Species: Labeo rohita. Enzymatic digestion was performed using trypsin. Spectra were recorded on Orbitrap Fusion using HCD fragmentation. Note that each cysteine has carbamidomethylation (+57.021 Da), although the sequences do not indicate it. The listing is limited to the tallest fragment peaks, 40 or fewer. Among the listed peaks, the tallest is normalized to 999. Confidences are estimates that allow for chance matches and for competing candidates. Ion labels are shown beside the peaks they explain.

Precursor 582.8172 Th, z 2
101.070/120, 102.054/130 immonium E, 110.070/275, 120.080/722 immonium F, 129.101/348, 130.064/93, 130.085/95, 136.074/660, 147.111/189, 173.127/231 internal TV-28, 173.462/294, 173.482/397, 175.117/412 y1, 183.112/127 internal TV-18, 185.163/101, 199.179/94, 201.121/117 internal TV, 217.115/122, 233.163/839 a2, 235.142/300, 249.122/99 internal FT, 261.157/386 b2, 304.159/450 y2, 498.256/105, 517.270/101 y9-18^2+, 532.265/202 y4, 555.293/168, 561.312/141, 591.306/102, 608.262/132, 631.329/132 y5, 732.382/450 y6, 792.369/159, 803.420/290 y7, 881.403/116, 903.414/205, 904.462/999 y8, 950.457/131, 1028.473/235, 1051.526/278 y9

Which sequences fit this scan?
* IFTATVLDER - almost certain, 99%

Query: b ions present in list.
b2.

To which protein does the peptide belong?
Aminopeptidase (ROHU_024355, A0A498MIP9), residues 92 to 101.